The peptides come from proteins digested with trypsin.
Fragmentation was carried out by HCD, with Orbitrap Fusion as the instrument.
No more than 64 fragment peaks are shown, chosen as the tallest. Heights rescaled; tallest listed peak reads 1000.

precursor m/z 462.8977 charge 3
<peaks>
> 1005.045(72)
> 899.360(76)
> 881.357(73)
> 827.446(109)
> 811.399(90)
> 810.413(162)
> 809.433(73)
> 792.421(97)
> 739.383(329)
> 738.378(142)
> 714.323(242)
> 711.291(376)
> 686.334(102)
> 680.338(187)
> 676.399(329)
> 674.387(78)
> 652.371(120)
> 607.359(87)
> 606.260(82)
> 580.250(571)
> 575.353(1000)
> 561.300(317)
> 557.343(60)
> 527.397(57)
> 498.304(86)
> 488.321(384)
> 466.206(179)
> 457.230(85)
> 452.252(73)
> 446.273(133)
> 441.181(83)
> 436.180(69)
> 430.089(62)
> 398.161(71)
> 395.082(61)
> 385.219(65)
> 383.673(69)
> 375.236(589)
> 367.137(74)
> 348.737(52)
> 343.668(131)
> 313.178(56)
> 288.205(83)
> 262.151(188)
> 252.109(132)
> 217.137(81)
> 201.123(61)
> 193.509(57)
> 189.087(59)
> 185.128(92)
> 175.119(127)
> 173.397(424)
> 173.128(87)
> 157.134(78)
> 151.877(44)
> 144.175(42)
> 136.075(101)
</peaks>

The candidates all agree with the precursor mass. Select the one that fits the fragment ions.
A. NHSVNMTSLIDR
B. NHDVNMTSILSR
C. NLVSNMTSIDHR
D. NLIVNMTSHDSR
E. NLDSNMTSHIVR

B: NHDVNMTSILSR. Counting the matched b and y ions gives 2 for A, 12 for B, 1 for C, 2 for D and 1 for E.

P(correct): 99%
Labelled peaks:
173.128  internal SI-CO
175.119  y1
189.087  internal TS
201.123  internal SI
252.109  b2
262.151  y2
367.137  b3
375.236  y3
398.161  b7-NH3++
441.181  b8-H2O++
457.230  parent-NH3+++
466.206  b4
488.321  y4
557.343  y5-H2O
575.353  y5
580.250  b5
676.399  y6
711.291  b6
881.357  b8-H2O
899.360  b8